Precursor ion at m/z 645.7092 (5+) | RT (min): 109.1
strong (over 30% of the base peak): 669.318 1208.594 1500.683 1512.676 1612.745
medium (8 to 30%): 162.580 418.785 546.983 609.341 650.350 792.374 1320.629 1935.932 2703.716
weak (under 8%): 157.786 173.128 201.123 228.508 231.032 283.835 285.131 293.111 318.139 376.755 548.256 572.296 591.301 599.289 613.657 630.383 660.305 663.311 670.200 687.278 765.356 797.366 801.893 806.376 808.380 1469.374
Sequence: TSHM[+15.9949]DVLIHFEEGVLYEIDSKNESC[+57.0215]KK (prob. 0.90)
Modifications: oxidation on M4 and carbamidomethylation on C25 | Mass error: -2.2 ppm | Share of listed intensity explained: 52% | Observed mass: 3223.510 Da | Order taken from the database: T1-V6, L7-F10, E11-G13, D19-K21, N22-K27
Ion assignments: 293.111 -> YE internal | 548.256 -> y9 2+ | 599.289 -> b10 2+ | 669.318 -> y11 2+ | 687.278 -> b6 | 765.356 -> y6 | 797.366 -> b14-H2O 2+ | 806.376 -> b14 2+ | 1208.594 -> y10 | 1500.683 -> y12 | 1512.676 -> b13

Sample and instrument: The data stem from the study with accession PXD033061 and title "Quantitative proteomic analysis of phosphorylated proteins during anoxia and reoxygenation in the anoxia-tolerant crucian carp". Species sampled: Carassius carassius. Conditions of this sample: material: brain; extract: phosphopeptides (TiO2 enrichment). Digested with trypsin. Source instrument: Q Exactive.